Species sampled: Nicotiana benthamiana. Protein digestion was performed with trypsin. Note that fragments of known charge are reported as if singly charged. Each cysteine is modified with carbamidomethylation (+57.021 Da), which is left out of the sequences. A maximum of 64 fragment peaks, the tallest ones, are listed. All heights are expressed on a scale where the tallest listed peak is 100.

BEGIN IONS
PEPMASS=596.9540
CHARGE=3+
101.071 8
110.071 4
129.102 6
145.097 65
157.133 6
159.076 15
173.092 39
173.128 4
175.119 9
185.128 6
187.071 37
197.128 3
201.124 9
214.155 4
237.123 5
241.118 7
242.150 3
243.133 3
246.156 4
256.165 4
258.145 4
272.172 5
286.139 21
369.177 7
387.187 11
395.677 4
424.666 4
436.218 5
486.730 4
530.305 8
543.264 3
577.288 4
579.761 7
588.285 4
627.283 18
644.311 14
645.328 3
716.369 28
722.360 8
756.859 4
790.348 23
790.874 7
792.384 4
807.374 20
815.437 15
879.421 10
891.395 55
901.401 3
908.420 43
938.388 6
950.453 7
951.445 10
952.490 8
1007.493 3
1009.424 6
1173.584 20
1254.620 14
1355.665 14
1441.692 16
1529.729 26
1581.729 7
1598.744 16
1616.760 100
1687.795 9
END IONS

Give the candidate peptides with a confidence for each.
TASSSTTSNHVADQVQR (very high)

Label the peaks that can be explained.
1616.760 = y(15); 145.097 = a(2); 173.092 = b(2); 187.071 = internal AD; 716.369 = y(6); 1529.729 = y(14); 286.139 = internal VAD; 1598.744 = y(15)-H2O; 159.076 = internal AS; 815.437 = y(7); 1254.620 = y(11); 1355.665 = y(12); 1687.795 = y(16); 175.119 = y(1); 530.305 = y(4); 101.071 = imm(Q); 952.490 = y(8); 110.071 = imm(H); 756.859 = y(14)-NH3^2+; 577.288 = y(10)^2+; 645.328 = y(5)

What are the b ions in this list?
b2.

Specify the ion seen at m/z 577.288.
The signal at m/z 577.288 is annotated y(10)^2+: the last 10 residues (SNHVADQVQR), charge 2+.

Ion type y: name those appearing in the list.
y1, y4, y5, y6, y7, y8, y10, y11, y12, y14, y15 and y16.

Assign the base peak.
The annotation at m/z 1616.760 is y(15), which stands for the last 15 residues (SSSTTSNHVADQVQR), charge 1+.